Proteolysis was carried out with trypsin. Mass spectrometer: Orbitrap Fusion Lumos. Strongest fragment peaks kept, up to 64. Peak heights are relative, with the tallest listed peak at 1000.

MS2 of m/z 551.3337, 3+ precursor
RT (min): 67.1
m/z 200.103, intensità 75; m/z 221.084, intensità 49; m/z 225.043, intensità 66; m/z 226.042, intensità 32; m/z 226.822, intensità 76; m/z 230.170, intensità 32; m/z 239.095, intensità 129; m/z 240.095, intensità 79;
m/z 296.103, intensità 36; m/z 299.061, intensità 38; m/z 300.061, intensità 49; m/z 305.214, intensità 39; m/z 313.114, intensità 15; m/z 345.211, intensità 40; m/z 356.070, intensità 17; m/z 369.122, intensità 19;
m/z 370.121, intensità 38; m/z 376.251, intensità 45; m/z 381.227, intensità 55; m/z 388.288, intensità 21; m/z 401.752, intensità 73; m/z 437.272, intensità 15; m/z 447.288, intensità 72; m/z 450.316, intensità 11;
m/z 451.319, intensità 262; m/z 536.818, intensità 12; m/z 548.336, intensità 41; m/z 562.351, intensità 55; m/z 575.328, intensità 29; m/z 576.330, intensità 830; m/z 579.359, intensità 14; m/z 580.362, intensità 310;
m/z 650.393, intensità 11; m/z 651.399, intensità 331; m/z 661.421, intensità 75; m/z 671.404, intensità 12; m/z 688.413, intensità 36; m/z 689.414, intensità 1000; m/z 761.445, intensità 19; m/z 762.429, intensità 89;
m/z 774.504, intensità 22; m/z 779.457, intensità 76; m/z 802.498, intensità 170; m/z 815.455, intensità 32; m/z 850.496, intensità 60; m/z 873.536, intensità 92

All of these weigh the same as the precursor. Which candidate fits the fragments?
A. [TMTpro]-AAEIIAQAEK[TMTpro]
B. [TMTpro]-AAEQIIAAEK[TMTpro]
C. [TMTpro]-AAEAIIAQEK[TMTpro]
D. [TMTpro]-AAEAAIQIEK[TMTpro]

Choice A ([TMTpro]-AAEIIAQAEK[TMTpro]). Count of matched b and y ions: 11 for A, 6 for B, 7 for C and 5 for D.

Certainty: high, 99%
What each peak is: 451.319 [y1], 580.362 [y2], 651.399 [y3], 779.457 [y4], 850.496 [y5], 376.251 [b1], 447.288 [b2], 576.330 [b3], 689.414 [b4], 802.498 [b5], 873.536 [b6], 562.351 [y2-H2O], 761.445 [y4-H2O], 762.429 [y4-NH3], 381.227 [y4-H2O++], 671.404 [b4-H2O], 548.336 [a3], 661.421 [a4], 774.504 [a5], 200.103 [internal AQ], 305.214 [tag ion]